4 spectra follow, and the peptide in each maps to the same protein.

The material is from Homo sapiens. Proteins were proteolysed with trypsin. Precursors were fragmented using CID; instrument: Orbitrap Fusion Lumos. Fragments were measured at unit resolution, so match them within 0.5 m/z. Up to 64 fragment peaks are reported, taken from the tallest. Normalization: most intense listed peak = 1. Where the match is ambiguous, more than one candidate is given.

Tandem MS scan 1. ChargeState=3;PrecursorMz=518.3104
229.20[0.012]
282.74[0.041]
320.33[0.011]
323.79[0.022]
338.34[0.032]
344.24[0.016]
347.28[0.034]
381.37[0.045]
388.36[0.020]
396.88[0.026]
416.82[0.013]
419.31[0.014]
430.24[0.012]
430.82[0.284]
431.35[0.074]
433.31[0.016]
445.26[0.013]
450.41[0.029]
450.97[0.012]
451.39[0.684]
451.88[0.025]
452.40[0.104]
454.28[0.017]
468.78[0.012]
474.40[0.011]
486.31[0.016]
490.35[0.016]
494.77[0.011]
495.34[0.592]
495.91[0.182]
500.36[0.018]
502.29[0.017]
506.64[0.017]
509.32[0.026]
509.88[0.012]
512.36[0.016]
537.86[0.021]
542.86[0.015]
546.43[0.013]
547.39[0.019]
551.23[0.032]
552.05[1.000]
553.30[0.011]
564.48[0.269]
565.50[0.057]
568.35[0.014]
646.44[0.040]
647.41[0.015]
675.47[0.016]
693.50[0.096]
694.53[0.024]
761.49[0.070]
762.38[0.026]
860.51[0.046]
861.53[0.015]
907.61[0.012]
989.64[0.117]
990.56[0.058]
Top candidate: (+304.21)-NQVDVEIK(+304.21)
ID confidence: 99%
Fragment annotation:
| m/z | ion |
|---|---|
| 451.39 | y1 |
| 564.48 | y2 |
| 282.74 | y2(2+) |
| 693.50 | y3 |
| 347.28 | y3(2+) |
| 396.88 | y4(2+) |
| 646.44 | b3 |
| 323.79 | b3(2+) |
| 761.49 | b4 |
| 381.37 | b4(2+) |
| 860.51 | b5 |
| 430.82 | b5(2+) |
| 495.34 | b6(2+) |
| 552.05 | b7(2+) |
| 989.64 | b6 or y6-NH3 |
| 565.50 | y2+i |
| 647.41 | b3+i |
| 694.53 | y3+i |
| 762.38 | b4+i |
| 861.53 | b5+i |

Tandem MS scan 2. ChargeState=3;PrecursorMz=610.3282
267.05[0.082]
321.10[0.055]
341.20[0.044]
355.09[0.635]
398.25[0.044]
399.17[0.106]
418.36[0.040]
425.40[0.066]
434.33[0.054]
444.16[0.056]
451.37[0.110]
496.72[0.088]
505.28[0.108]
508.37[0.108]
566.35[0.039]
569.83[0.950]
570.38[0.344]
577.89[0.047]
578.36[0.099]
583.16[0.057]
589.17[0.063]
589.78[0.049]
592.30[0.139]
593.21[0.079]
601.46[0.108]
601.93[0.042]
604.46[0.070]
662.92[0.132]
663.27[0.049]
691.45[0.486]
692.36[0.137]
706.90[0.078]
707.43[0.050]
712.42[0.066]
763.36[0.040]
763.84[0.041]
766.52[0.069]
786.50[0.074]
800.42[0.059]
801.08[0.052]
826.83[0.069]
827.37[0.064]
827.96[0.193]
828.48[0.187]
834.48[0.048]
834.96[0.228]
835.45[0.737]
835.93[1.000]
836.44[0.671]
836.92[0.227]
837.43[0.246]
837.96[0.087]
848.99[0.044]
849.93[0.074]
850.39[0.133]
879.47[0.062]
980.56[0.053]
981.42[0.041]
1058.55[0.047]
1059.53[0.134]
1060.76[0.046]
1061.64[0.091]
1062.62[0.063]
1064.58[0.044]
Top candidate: (+304.21)-AEADC(+57.02)EK(+304.21)LER
ID confidence: 95%
Fragment annotation:
| m/z | ion |
|---|---|
| 569.83 | y6(2+) |
| 662.92 | y8(2+) |
| 505.28 | b2 |
| 691.45 | b4 |
| 980.56 | b6 |
| 706.90 | b7(2+) |
| 763.36 | b8(2+) |
| 827.96 | b9(2+) |
| 399.17 | y3-H2O |
| 692.36 | b4+i |
| 981.42 | b6+i |

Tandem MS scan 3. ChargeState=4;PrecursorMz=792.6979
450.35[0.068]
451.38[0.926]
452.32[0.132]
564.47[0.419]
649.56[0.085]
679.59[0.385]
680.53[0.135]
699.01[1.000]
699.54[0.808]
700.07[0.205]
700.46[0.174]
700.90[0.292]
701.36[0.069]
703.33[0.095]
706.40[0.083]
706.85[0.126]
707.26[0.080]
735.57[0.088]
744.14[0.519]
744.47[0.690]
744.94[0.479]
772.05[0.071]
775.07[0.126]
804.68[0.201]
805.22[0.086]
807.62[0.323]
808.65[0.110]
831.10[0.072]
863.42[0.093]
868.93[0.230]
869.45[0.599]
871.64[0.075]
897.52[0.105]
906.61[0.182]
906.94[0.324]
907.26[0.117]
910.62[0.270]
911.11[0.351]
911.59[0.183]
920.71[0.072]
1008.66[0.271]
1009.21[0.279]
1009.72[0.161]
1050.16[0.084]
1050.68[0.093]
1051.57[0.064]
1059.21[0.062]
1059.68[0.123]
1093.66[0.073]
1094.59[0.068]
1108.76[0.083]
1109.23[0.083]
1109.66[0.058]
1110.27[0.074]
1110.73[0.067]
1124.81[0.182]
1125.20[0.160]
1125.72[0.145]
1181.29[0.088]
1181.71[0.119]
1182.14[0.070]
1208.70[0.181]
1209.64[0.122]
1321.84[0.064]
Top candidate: (+304.21)-VFGPTIVAHAVPNPDPVTMLQDIK(+304.21)
ID confidence: 99%
Fragment annotation:
| m/z | ion |
|---|---|
| 451.38 | y1 |
| 564.47 | y2 |
| 679.59 | y3 |
| 807.62 | y4 |
| 920.71 | y5 |
| 649.56 | b10(2+) |
| 699.01 | b11(2+) |
| 804.68 | b13(2+) |
| 910.62 | b15(2+) |
| 1008.66 | b17(2+) |
| 1059.21 | b18(2+) |
| 1124.81 | b19(2+) |
| 1181.29 | b20(2+) |
| 1208.70 | b9-H2O |
| 1050.16 | b18-H2O(2+) |
| 452.32 | y1+i |
| 680.53 | y3+i |
| 808.65 | y4+i |
| 1209.64 | b9-H2O+i |

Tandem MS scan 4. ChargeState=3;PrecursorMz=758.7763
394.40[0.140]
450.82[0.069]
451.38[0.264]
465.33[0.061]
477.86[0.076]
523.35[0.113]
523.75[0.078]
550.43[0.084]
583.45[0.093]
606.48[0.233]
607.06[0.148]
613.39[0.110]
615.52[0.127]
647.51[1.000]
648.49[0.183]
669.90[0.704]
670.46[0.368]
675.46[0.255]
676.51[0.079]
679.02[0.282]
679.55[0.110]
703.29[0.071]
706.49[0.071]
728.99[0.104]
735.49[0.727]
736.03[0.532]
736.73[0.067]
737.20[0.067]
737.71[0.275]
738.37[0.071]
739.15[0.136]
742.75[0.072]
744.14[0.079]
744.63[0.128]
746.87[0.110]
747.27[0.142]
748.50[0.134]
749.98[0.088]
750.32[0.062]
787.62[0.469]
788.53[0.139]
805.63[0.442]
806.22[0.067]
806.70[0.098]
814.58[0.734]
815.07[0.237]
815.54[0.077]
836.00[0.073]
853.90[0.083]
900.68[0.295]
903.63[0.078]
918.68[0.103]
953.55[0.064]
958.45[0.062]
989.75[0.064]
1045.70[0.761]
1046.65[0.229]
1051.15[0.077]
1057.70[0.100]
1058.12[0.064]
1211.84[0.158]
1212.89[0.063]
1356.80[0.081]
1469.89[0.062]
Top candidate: (+304.21)-C(+57.02)PLPC(+57.02)IPTLIGTPVK(+304.21)
ID confidence: 99%
Fragment annotation:
| m/z | ion |
|---|---|
| 451.38 | y1 |
| 550.43 | y2 |
| 647.51 | y3 |
| 805.63 | y5 |
| 918.68 | y6 |
| 615.52 | y9(2+) |
| 465.33 | b1 |
| 675.46 | b3 |
| 1045.70 | b6 |
| 523.35 | b6(2+) |
| 1356.80 | b9 |
| 679.02 | b9(2+) |
| 1469.89 | b10 |
| 735.49 | b10(2+) |
| 814.58 | b12(2+) |
| 900.68 | y6-H2O |
| 1211.84 | y9-H2O |
| 606.48 | y9-H2O(2+) |
| 613.39 | b8-H2O(2+) |
| 669.90 | b9-H2O(2+) |
| 903.63 | b14-H2O(2+) |
| 648.49 | y3+i |
| 676.51 | b3+i |
| 1046.65 | b6+i |
| 1212.89 | y9-H2O+i |

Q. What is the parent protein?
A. Rac GTPase-activating protein 1 (RACGAP1, Q9H0H5).

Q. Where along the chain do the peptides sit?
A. NQVDVEIK (77-84), AEADCEKLER (89-98), CPLPCIPTLIGTPVK (331-345), VFGPTIVAHAVPNPDPVTMLQDIK (499-522).

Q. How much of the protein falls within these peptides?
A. 57/632 residues (9%).